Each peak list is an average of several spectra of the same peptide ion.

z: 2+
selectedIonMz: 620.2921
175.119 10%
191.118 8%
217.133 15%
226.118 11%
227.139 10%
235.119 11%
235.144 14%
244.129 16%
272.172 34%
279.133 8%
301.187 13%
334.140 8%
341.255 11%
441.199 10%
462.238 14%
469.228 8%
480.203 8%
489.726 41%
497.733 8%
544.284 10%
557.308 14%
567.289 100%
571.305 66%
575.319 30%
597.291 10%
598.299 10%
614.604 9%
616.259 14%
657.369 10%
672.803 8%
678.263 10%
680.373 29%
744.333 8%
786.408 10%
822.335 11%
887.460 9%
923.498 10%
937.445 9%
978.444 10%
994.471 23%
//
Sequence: FADKLPS(+79.97)EPR
How sure: 99%
Runners-up: none
Modifications: phosphorylation on S7
Formula: C52H83N14O19P
Species: Escherichia coli
Residues the ladder does not order: F1-D3, P6-E8
Fragment matches:
y1: 175.119
a2: 191.118
int. DK: 244.129
y2: 272.172
b3: 334.140
b4: 462.238
b5-H2O: 557.308
y5-H3PO4: 567.289
parent-H3PO4(2+): 571.305
b5: 575.319
y6-H3PO4: 680.373
y8-H3PO4: 923.498

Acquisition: Taxon: Escherichia coli. MS/MS fragmentation: HCD.